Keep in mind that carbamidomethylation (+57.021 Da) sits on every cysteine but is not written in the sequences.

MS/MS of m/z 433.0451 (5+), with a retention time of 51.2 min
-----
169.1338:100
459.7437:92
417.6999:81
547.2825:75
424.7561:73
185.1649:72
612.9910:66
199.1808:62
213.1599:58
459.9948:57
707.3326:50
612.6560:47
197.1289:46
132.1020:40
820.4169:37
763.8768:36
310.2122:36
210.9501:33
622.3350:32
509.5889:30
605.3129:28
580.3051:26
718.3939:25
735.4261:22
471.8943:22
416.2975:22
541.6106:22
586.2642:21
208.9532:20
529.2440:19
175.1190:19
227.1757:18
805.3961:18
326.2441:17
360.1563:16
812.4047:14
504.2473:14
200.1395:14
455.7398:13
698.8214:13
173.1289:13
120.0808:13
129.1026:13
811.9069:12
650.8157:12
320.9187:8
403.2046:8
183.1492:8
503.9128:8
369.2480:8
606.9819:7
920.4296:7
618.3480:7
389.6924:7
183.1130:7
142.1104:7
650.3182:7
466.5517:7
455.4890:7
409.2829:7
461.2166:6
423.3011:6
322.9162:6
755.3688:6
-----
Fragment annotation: y1 +R (175.1190), y3 +KI (416.2975), y6 +NCD (805.3961), y6(2+) (403.2046), y7 +D (920.4296), y8(2+) +H (529.2440), y9(2+) +N (586.2642), y10(2+) +K (650.3182), y11(2+) +N (707.3326), y11(3+) (471.8943), y12(2+) +L (763.8768), y12(3+) (509.5889), y13(2+) +L (820.4169), y13(3+) (547.2825), y14(3+) +V (580.3051), y15(3+) +P (612.6560), b2 +VL (213.1599), b3 +L (326.2441), b4 +P (423.3011), y3-NH3(2+) (200.1395), y11-NH3(2+) (698.8214), y12-NH3(2+) (755.3688), y13-NH3(2+) (811.9069), a2 (185.1649), LPV internal (310.2122), y15(3+) isotope (612.9910), y13-NH3(2+) isotope (812.4047)
Suggested sequence: VLLPVLLNKNHDNCDKIR (confident)
Modifications: only the fixed ones
Formula: C94H161N29O27S
Calculated mass: 2160.1837 Da
Bond coverage: 13 of 17
Protein match: Syntaxin-binding protein 3 (STXBP3, O00186)
Position in protein: 389-406
Protein's organism: Homo sapiens
Precursor neutral mass: 2160.189 Da
Stretches of unproven order: V1-L2, N13-D15, K16-I17

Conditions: The sample comes from Homo sapiens. Recorded for this sample: extract: whole proteome; method: triplex SILAC (light/medium/heavy), basic reversed-phase fractionation, Q Exactive; silac mix: light DMSO, medium lenalidomide 1 uM, heavy lenalidomide 10 uM; fraction: 06. Cleaved with trypsin. Ion dissociation was performed by HCD.